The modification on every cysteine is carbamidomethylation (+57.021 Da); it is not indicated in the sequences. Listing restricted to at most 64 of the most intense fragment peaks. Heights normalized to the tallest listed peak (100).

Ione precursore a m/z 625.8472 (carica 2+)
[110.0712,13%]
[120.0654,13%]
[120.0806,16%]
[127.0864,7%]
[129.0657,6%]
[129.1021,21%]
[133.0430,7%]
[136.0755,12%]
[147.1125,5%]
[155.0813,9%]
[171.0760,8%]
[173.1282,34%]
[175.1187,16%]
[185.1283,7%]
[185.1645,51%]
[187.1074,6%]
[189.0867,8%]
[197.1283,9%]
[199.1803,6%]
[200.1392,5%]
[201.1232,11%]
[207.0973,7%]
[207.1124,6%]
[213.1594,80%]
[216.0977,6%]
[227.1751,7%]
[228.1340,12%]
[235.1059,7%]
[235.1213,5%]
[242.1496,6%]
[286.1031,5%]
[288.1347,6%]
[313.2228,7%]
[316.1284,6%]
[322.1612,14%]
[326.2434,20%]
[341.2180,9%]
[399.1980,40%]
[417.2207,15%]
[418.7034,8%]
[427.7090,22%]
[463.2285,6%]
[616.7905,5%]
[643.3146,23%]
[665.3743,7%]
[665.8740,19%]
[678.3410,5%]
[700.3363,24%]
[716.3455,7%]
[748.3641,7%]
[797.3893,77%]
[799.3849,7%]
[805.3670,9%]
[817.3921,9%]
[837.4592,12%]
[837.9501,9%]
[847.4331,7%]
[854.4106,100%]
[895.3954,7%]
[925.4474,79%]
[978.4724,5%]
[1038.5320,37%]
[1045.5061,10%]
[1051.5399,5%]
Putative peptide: VLLAGPGPEGGGAR [very high]
Chemical formula: C54H91N17O17
Calculated monoisotopic mass: 1249.6779 Da
Precursor mass error: +1.6 ppm
Explained intensity: 64%
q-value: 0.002
Precursor neutral mass: 1249.680 Da
Stretches of unproven order: V1-L2, P8-E9, G10-A13
Fragment annotation:
127.0864 internal GP-CO
129.0657 internal AG
155.0813 internal GP
175.1187 y1
185.1283 internal LA
185.1645 a2
199.1803 internal LL-CO
213.1594 b2
227.1751 internal LL
242.1496 internal LAG
322.1612 y7²⁺
326.2434 b3
399.1980 y9²⁺
417.2207 y5
418.7034 y10-H2O²⁺
427.7090 y10²⁺
463.2285 y11²⁺
643.3146 y7
700.3363 y8
797.3893 y9
854.4106 y10
925.4474 y11
1038.5320 y12

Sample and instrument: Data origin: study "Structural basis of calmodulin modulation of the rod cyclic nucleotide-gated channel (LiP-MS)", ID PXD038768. The sample was sourced from Bos taurus. Rod outer segments in LiP buffer, calmodulin titration, 5 min proteinase K or water, boiled, deoxycholate, TCEP/iodoacetamide, trypsin/Lys-C, C18 cleanup; Easy-nLC 1200 C18 120 min gradient, Orbitrap Exploris 480, 41-window DIA; pooled DDA for library. Enzyme used for proteolysis: trypsin. Fragmentation was carried out by HCD, with Orbitrap Exploris 480 as the instrument.